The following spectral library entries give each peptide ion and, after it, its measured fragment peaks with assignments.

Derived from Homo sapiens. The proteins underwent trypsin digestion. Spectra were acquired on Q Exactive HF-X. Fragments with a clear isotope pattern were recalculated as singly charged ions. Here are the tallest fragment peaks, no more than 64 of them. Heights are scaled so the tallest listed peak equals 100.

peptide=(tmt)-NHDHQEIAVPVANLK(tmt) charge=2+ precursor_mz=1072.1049
110.0715 (4) <imm(H)>
138.0553 (6)
169.1340 (4) <int(VP-CO)>
173.1501 (4)
176.1602 (3)
188.1603 (3)
197.1290 (4) <int(VP)>
230.1709 (53) <intact tag>
247.1975 (3)
248.1815 (3)
253.0939 (4) <int(HD)>
266.1256 (4) <int(HQ)>
268.1664 (4) <int(AVP)>
316.2193 (5) <a1>
344.2140 (23) <b1>
376.2767 (41) <y1>
382.2093 (6) <int(PVAN)>
453.2783 (10) <a2>
481.2735 (17) <b2>
489.3610 (19) <y2>
495.2945 (3) <int(PVANL)>
498.3003 (5)
510.1954 (3) <int(DHQE)>
579.2799 (7) <b3-NH3>
596.3008 (78) <b3>
603.4044 (20) <y3>
674.4418 (26) <y4>
678.3588 (6)
694.3174 (3)
705.3643 (8) <a4>
713.4362 (3)
733.3600 (22) <b4>
750.3862 (5)
773.5110 (3) <y5>
831.3759 (3)
833.4240 (5) <a5>
853.5374 (5) <y6-NH3>
861.4191 (22) <b5>
870.5638 (100) <y6>
962.4675 (7) <a6>
969.6324 (14) <y7>
973.4372 (3) <b6-NH3>
990.4621 (42) <b6>
1017.4589 (2)
1040.6696 (16) <y8>
1075.5509 (10) <a7>
1086.5217 (3) <b7-NH3>
1103.5468 (31) <b7>
1146.5883 (3) <a8>
1153.7550 (7) <y9>
1157.5591 (5) <b8-NH3>
1174.5837 (55) <b8>
1245.6562 (9) <a9>
1256.6268 (5) <b9-NH3>
1273.6519 (39) <b9>
1282.7943 (7) <y10>
1410.8538 (4) <y11>
1469.7731 (3) <b11>
1547.9146 (7) <y12>
1969.0593 (3)
1986.0802 (7)
1989.0918 (3)
2125.1868 (14)
2143.2075 (43) <prec>
Probability: 0.99

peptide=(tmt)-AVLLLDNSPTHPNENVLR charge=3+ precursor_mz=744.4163
101.0711 (5)
102.0552 (4) <imm(E)>
110.0715 (95) <imm(H)>
115.0869 (3)
120.0810 (20)
136.0761 (12)
155.1263 (3)
158.0928 (5) <y1-NH3>
158.1365 (3)
171.1132 (7) <int(PT-CO)>
173.1501 (5)
175.1194 (35) <y1>
176.1600 (4)
181.0976 (6) <int(PT-H2O)>
185.0925 (4) <int(SP)>
186.1535 (3)
188.1602 (4)
199.1082 (5) <int(PT)>
202.0827 (4) <int(NS)>
211.1083 (5)
212.1036 (5) <int(PN)>
227.1032 (3)
229.1189 (5) <int(LD)>
230.0778 (4) <int(DN)>
230.1709 (68) <intact tag>
248.1815 (14)
271.1753 (4) <y2-NH3>
273.2132 (7) <a1>
284.1615 (4)
288.2038 (4) <y2>
301.2082 (20) <b1>
308.1726 (3)
341.1463 (5) <int(PNE)>
343.1622 (3) <int(LDN)>
372.2817 (6) <a2>
376.2766 (14)
400.2767 (31) <b2>
446.2455 (5)
455.1897 (6) <int(PNEN)>
473.3264 (4)
485.3663 (4) <a3>
501.3157 (10) <y4>
513.3611 (50) <b3>
545.3138 (6)
554.2592 (6) <int(PNENV)>
602.3652 (4)
626.4459 (58) <b4>
630.3561 (4) <y5>
739.5297 (16) <b5>
824.4289 (6) <y7-NH3>
841.4553 (100) <y7>
854.5582 (32) <b6>
961.5059 (5)
968.6011 (10) <b7>
978.5134 (17) <y8>
1015.6779 (12)
1037.6219 (7) <b8-H2O>
1055.6345 (10) <b8>
1079.5614 (8) <y9>
1176.6152 (23) <y10>
1200.6958 (5)
1227.6791 (4)
1709.0157 (4)
2231.3447 (4)
Probability: 0.99

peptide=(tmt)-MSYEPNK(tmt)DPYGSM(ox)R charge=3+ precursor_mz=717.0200
100.0870 (5)
110.0714 (5)
112.0871 (3) <imm(R-NH3)>
136.0760 (4) <imm(Y)>
155.1262 (3)
156.1234 (3)
158.0926 (4) <y1-NH3>
169.0974 (7)
173.1499 (5)
175.1193 (17) <y1>
176.1599 (4)
186.1533 (4)
188.1600 (4)
230.1708 (67) <intact tag>
232.1409 (3)
240.1347 (7)
241.1302 (3)
333.2164 (8) <a1>
358.2294 (5)
361.2115 (12) <b1>
376.2763 (5)
402.2101 (3) <y4-CH4SO>
443.2817 (3)
448.2435 (11) <b2>
463.3084 (4)
557.3694 (3)
559.3301 (5)
583.3126 (5) <a3>
611.3074 (10) <b3>
645.2986 (5)
658.3733 (8)
662.3273 (100) <y6-CH4SO>
675.3347 (5)
684.3890 (16) <int(PNK(tmt)D)>
689.4054 (4)
726.3249 (8) <y6>
740.3503 (25) <b4>
759.4572 (5)
821.4002 (3)
1063.5282 (5)
1076.5616 (3)
1190.5908 (4)
1258.7246 (4)
1267.6084 (26)
1275.6552 (5)
1278.6650 (9)
1280.7096 (4) <a7>
1308.7047 (6) <b7>
1345.7073 (18) <y10-CH4SO>
1351.7455 (4)
1395.7343 (3) <a8>
1406.7183 (4)
1423.7319 (85) <b8>
1655.8549 (8) <a10>
1683.8486 (4) <b10>
1724.8467 (6) <y13-CH4SO>
1740.8680 (3) <b11>
1799.9104 (4)
1928.9308 (38)
1972.9594 (3)
2068.0400 (5)
2086.0549 (73)
2149.1963 (61)
2711.8118 (3)
Probability: 0.99